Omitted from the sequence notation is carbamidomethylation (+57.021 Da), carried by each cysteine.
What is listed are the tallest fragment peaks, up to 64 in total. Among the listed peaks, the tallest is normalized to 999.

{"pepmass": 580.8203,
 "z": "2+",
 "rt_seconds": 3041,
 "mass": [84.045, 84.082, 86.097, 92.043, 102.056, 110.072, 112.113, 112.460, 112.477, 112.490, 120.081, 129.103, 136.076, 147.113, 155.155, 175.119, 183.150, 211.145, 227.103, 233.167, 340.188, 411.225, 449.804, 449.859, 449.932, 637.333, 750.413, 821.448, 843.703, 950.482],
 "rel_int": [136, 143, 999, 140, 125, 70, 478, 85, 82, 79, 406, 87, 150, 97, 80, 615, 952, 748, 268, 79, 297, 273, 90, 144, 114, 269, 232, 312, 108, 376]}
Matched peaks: 175.119 y1 +R, 637.333 y5, 750.413 y6 +L, 821.448 y7 +A, 950.482 y8 +E, 211.145 b2 +(+26)-LA, 340.188 b3 +E, 411.225 b4 +A, 112.113 a1, 183.150 a2, 84.045 Imm-E-H2O, 86.097 Imm-L/I, 102.056 Imm-E, 136.076 Imm-Y
Candidate: (+26)-LAEALYIADR (0.80)
Measured neutral mass: 1159.626 Da

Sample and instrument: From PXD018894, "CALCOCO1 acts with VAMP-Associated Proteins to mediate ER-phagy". Material from Homo sapiens was analysed. The sample: strain: Flp-In T-REx HEK293; material: cell lysate; genotype: stable expression of EGFP-CALCOCO1; treatment: bait: EGFP-CALCOCO1; extract: GFP immunoprecipitate. The peptides come from proteins digested with trypsin. Spectra were recorded on Q Exactive using HCD fragmentation.